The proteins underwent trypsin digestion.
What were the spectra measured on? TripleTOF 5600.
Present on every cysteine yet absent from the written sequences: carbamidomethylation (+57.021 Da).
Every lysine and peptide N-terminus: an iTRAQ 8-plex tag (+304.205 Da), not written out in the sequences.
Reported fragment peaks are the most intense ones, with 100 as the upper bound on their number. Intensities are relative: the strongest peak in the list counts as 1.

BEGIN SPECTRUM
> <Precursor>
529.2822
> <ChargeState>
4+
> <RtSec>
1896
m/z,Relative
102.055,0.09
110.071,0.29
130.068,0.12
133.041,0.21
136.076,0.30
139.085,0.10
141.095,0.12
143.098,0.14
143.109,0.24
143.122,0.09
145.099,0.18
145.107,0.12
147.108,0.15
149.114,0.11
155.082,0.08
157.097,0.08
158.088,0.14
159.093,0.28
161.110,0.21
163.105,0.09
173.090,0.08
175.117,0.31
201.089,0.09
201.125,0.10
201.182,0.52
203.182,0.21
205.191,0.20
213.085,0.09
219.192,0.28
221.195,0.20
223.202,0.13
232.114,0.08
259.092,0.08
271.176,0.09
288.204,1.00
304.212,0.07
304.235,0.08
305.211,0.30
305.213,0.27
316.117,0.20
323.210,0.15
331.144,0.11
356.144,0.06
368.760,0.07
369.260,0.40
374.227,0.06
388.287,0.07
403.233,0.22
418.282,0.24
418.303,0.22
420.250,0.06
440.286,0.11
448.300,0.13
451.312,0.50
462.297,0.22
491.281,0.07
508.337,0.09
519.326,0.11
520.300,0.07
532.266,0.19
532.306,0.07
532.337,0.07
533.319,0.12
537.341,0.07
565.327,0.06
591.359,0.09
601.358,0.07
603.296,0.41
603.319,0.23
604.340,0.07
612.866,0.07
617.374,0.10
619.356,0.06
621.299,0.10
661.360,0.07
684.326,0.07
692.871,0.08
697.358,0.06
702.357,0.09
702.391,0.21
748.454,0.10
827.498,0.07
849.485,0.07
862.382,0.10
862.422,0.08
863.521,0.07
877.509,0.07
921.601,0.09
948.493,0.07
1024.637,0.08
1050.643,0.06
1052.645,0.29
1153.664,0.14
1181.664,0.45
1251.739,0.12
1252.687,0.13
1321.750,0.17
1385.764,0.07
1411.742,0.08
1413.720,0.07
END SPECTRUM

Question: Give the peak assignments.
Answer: 102.06 imm. E; 159.09 imm. W; 175.12 y1; 271.18 y2-NH3; 288.20 y2; 305.21 cleaved tag; 316.12 AED internal; 331.14 ACV internal; 369.26 b1²⁺; 403.23 y3; 462.30 b2²⁺; 532.27 y4; 603.32 y5; 702.39 y6; 862.42 y7; 1024.64 a3; 1052.65 b3; 1181.66 b4

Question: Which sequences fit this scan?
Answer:
  KWEEACVAEDIR - very high, 99%